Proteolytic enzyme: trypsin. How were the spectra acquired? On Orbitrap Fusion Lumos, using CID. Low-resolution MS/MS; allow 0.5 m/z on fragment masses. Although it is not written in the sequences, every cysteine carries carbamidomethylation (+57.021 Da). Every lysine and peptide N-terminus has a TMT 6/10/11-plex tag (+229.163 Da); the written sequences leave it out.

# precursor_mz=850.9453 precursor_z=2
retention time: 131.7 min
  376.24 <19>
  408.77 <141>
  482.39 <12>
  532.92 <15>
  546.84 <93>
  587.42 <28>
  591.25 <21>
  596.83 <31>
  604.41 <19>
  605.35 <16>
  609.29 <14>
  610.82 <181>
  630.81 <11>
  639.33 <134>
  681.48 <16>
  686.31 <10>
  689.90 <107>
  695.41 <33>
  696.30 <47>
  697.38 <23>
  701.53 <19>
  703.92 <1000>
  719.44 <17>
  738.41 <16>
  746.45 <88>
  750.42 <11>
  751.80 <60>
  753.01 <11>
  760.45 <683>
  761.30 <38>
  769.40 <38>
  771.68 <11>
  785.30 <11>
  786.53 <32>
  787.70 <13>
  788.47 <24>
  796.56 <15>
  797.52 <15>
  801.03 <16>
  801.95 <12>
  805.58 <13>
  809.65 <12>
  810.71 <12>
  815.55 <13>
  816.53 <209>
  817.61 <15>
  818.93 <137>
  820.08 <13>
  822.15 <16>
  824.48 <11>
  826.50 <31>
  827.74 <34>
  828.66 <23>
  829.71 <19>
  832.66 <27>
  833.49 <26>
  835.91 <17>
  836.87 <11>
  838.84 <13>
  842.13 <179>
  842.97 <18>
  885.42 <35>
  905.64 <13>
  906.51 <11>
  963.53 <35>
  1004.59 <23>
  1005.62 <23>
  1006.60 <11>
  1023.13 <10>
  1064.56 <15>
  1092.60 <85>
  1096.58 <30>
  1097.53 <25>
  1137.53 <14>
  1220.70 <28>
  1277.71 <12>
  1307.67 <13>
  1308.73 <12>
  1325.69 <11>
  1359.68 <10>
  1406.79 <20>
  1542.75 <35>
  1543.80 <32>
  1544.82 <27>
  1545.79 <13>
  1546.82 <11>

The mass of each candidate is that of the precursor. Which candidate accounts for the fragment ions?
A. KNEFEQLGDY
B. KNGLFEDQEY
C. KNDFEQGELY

Answer: C
Matched b and y ions: 3 for A, 4 for B and 16 for C.

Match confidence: 0.99
Peak labels:
mz,ion
546.84,b5^2+
587.42,b1
591.25,y5-18
610.82,b6^2+
639.33,b7^2+
703.92,b8^2+
760.45,b9^2+
788.47,a3
816.53,b3
817.61,b3 isotope
842.13,prec-18^2+
885.42,y7
963.53,b4
1092.60,b5
1096.58,y9-18
1220.70,b6